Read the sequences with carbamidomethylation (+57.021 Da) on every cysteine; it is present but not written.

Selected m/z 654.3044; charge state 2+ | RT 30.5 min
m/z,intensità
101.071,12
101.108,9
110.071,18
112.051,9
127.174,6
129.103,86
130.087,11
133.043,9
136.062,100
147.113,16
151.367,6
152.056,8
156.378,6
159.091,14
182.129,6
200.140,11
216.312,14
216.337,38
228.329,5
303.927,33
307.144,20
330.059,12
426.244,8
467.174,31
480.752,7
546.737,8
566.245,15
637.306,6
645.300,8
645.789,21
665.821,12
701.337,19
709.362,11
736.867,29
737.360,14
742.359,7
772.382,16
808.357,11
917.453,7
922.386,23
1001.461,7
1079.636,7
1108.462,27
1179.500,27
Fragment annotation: y1-H2O = 129.10 | y3 = 467.17 | y8 = 1108.46 | y9 = 1179.50 | y7 = 922.39 | precursor-NH3 2+ = 645.79 | y2 = 307.14 | y1 = 147.11 | y4 = 566.25 | imm(W) = 159.09 | imm(Q) = 101.07 | b2 = 200.14 | y1-NH3 = 130.09 | imm(C(cam)) = 133.04 | a1 = 101.11 | precursor-H2O 2+ = 645.30 | b6 = 742.36 | b8 = 1001.46 | b2-H2O = 182.13
Rank 1: KAWNNQVCCK
P(correct): 99%
Modified residues: only the fixed ones; Precursor error: +2.4 ppm; Explained intensity: 47%; Bonds covered: 7 of 9; Protein's organism: Mus musculus; Measured neutral mass: 1306.594 Da

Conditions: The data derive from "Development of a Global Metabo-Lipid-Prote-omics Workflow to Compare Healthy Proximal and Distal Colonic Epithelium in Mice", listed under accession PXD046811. Organism of origin: Mus musculus. Proximal and distal colonic epithelium of healthy wild-type mice were compared using a combined metabolomics, lipidomics and proteomics workflow. Each colon region was sampled from four mice in three biopsies each. The proteomics data are label-free. Sample conditions: genotype: wild type; health: healthy. The protease used was trypsin. Recorded with HCD fragmentation (instrument: Q Exactive HF-X).